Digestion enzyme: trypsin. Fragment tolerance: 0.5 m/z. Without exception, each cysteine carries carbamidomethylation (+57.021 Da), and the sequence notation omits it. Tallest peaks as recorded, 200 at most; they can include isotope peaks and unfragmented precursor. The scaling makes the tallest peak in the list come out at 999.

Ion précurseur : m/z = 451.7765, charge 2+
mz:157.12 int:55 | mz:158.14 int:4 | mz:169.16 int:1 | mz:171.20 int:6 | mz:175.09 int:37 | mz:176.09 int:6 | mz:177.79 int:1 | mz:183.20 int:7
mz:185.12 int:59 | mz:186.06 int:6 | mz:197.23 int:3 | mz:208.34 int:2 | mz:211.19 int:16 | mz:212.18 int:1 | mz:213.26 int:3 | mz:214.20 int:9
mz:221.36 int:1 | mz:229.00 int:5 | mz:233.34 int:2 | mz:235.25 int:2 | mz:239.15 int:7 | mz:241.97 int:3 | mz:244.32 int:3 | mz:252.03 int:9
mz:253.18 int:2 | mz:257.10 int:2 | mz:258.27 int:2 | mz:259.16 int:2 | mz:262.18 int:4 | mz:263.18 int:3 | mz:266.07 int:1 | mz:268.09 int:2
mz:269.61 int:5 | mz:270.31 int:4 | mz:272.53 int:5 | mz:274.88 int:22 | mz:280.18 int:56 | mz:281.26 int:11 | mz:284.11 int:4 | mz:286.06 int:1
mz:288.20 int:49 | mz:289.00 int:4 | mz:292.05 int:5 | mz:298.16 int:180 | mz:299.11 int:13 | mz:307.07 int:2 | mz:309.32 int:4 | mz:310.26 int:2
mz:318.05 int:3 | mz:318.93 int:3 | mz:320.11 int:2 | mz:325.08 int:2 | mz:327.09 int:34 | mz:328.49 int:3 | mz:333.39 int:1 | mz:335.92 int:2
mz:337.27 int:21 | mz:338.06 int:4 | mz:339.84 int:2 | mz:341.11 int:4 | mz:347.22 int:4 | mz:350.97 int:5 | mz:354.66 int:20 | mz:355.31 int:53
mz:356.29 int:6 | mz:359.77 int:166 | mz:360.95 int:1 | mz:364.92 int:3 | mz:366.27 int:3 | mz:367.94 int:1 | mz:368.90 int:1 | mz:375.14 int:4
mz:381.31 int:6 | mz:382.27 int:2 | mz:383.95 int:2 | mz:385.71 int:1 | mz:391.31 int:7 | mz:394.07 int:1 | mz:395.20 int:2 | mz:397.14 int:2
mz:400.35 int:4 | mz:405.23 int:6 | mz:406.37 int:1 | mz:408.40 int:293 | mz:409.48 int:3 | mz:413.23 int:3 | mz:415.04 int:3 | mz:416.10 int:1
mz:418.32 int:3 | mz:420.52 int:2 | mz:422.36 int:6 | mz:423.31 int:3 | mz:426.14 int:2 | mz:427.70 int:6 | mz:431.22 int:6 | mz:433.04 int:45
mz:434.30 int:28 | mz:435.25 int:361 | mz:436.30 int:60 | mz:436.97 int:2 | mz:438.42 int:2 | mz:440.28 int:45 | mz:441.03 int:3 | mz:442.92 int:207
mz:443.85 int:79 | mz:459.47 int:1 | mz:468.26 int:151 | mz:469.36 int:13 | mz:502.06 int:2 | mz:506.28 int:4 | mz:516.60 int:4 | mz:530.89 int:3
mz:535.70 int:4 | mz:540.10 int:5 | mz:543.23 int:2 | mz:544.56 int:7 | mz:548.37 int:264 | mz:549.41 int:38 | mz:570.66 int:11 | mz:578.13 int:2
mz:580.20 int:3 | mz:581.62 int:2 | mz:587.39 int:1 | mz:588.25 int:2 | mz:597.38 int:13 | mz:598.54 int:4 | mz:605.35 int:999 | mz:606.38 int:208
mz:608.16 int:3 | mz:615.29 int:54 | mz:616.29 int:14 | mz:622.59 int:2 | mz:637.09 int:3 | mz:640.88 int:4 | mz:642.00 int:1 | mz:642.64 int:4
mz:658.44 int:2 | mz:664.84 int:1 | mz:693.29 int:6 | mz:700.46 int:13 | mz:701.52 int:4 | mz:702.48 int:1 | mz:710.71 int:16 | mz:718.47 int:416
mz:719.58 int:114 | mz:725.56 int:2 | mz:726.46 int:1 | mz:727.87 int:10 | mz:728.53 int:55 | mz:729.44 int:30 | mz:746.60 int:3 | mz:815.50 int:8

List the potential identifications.
- SPLGLFIR | 0.99

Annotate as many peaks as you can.
175.09	y1
288.20	y2
435.25	y3
548.37	y4
274.88	y4(2+)
605.35	y5
718.47	y6
359.77	y6(2+)
408.40	y7(2+)
185.12	b2
298.16	b3
355.31	b4
468.26	b5
615.29	b6
728.53	b7
280.18	b3-H2O
337.27	b4-H2O
440.28	a5
442.92	p-H2O(2+)
356.29	b4 isotope
436.30	y3 isotope
469.36	b5 isotope
549.41	y4 isotope
606.38	y5 isotope
616.29	b6 isotope
719.58	y6 isotope
729.44	b7 isotope

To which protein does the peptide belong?
Short transient receptor potential channel 4 (Trpc4, Q9QUQ5, Mus musculus), residues 353 to 360 (other genes whose proteins hold it: 1).

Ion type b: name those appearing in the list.
b2, b3, b4, b5, b6 and b7.

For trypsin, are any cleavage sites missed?
Count: 0.